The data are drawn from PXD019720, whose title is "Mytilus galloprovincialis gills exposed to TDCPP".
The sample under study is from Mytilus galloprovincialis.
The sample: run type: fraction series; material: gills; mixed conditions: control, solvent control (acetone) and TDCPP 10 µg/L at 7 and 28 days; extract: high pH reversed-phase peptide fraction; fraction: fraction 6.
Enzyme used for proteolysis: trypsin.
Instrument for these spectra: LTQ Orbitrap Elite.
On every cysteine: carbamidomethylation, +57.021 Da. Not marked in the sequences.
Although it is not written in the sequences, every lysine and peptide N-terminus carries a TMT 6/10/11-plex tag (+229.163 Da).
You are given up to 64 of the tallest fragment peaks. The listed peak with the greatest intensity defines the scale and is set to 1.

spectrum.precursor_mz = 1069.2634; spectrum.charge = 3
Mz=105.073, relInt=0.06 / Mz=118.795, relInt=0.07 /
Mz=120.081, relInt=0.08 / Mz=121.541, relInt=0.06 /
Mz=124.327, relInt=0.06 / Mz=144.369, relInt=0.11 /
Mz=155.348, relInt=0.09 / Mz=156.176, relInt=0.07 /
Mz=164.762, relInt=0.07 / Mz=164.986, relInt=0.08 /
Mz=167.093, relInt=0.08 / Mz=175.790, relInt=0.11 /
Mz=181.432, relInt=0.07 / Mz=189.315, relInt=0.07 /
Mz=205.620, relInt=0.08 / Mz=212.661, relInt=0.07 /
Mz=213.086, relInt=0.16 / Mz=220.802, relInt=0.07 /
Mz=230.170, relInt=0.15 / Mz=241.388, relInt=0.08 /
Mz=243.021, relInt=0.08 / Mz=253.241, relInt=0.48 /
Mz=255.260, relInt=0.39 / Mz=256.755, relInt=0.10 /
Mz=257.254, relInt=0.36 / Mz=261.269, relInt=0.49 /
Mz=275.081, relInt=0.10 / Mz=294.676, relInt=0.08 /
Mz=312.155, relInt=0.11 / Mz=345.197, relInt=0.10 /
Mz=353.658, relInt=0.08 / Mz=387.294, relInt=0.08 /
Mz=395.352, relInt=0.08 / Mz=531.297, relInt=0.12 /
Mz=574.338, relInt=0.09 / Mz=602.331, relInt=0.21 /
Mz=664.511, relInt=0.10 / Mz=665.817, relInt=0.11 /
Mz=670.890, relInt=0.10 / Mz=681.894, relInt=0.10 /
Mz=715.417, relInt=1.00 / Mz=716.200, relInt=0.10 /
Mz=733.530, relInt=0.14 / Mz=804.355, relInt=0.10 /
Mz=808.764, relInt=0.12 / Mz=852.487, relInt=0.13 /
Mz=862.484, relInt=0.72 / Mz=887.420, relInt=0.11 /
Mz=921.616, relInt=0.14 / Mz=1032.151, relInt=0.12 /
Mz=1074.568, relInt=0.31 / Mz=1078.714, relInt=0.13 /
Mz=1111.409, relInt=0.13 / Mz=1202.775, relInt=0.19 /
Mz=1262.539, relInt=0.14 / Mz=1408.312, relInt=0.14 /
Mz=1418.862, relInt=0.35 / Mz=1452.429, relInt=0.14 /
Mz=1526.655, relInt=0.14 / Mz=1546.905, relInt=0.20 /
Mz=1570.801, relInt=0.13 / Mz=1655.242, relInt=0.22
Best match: DVSALFPDVVNCIQTDNLELKK (90%)
Modified residues: only the fixed ones; Formula: C134[13C]12H240N31[15N]3O43S; Error: +0.3 ppm; Measured neutral mass: 3204.768 Da; Order not fixed by the main ion series: V2-S3, P7-D8, V9-I13, T15-D16, N17-L20
Peak identities:
120.081,immonium F
230.170,tag ion
312.155,int PDV
345.197,b1
531.297,b3
574.338,a4
602.331,b4
715.417,b5
733.530,y2
862.484,b6
1074.568,b8
1202.775,y6
1418.862,y8
1546.905,y9